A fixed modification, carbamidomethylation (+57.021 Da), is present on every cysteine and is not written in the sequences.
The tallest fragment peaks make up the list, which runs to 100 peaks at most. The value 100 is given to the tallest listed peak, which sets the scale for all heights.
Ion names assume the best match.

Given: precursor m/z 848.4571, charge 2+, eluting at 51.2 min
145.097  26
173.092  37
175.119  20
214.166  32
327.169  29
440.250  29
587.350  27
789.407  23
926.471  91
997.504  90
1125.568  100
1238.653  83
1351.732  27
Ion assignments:
a2	145.10
b2	173.09
y1	175.12
b4-H2O	327.17
b5-H2O	440.25
y5	587.35
y7	789.41
y8	926.47
y9	997.50
y10	1125.57
y11	1238.65
y12	1351.73
Assignment: TAATLLQAHSDLEGIR, firm
Modifications: none; Chemical formula: C72H122N22O25; Monoisotopic mass: 1694.8951 Da

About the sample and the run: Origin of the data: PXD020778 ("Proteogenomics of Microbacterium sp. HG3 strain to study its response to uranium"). The sample material stems from Microbacterium sp. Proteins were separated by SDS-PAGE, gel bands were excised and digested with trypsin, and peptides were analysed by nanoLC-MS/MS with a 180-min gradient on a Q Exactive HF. The sample: strain: HG3. Protein cleavage by trypsin. Recorded on Q Exactive HF.